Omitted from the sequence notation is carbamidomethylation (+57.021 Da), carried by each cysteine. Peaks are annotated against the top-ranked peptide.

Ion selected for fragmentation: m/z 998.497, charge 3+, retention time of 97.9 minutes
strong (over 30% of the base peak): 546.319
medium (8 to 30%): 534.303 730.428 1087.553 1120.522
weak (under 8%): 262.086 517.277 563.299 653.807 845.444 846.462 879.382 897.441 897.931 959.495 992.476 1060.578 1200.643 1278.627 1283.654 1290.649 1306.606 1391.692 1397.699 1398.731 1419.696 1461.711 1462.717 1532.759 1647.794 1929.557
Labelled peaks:
- y4, 534.303
- y6 +PV, 730.428
- y7 +D, 845.444
- y8 +N, 959.495
- y9 +Q, 1087.553
- y10 +I, 1200.643
- y12 +NM(+15.99), 1461.711
- b7, 879.382
- b8 +L, 992.476
- b9 +Q, 1120.522
- b10 +W, 1306.606
- b10^2+, 653.807
- b11 +L, 1419.696
- b12 +L, 1532.759
- b14^2+ +NM(+15.99), 897.441
- y4-NH3, 517.277
- a11, 1391.692
- int. NM(+15.99), 262.086
- y12 M+1, 1462.717
Call: VDRSYEELQWLLNM(+15.99)IQNDPVPYVR
How sure: 0.99
Molecular formula: C134H205N35O41S | Bond coverage: 12 of 23 | Protein: Transcription initiation factor TFIID subunit 2 (TAF2, Q6P1X5) | Residues: 900-923 | Organism: Homo sapiens | Measured neutral mass: 2992.469 Da | Order not fixed by the main ion series: V1-E7, N13-M14, P19-V20, P21-R24

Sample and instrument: Derived from Homo sapiens. For digestion, trypsin was used. Fragmentation was carried out by HCD.